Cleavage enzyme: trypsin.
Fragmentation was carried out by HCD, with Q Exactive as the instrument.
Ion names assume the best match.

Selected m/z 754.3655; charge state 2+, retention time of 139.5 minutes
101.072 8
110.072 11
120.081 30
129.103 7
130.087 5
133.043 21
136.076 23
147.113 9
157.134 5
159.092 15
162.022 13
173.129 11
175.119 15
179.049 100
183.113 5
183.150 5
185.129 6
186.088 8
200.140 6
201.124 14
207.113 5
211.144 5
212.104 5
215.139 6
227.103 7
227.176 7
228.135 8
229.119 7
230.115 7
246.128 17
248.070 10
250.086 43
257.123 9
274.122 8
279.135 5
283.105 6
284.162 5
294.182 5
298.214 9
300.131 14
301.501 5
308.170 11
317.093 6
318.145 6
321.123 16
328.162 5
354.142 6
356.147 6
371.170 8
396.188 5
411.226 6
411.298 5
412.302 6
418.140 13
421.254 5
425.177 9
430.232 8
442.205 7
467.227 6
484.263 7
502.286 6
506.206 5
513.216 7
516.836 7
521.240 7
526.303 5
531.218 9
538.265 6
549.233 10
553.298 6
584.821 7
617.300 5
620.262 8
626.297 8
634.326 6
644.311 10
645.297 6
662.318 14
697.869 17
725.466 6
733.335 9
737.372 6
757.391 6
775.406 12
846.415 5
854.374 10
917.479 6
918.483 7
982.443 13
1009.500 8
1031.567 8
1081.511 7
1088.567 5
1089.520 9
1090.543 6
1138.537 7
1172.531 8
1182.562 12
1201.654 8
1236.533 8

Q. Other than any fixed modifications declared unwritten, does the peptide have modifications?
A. Yes. Reportable: carbamidomethylation on C1 and carbamidomethylation on C14.

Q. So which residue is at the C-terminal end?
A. Cysteine, written C.

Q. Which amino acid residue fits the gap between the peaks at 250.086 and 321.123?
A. The interval measures 71.037 and matches alanine (A), residue mass 71.037.

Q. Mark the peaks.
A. 179.049 is y1, 250.086 is y2, 321.123 is y3, 506.206 is y5, 733.335 is y7, 846.415 is y8, 248.070 is b2, 549.233 is b5, 662.318 is b6, 775.406 is b7, 317.093 is b3-H2O, 418.140 is b4-H2O, 644.311 is b6-H2O, 757.391 is b7-H2O, 133.043 is a1, 521.240 is a5, 634.326 is a6, 257.123 is internal-GQA, 300.131 is internal-NGQ, 328.162 is internal-GQAA, 371.170 is internal-NGQA, 101.072 is immonium Q

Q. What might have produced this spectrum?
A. C(+57.02)SSTLLLLNGQAAC(+57.02)
Certainty: very high, 99%

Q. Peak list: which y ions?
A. y1, y2, y3, y5, y7 and y8.

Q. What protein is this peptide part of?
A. Coatomer subunit epsilon (COPE, Q5ZIK9, Gallus gallus), residues 212 to 225 (other genes whose proteins hold it: 3).

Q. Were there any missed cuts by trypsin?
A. Missed cleavages: none.

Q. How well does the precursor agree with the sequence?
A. Since the calculated m/z is 754.3658, the error works out to -0.4 ppm.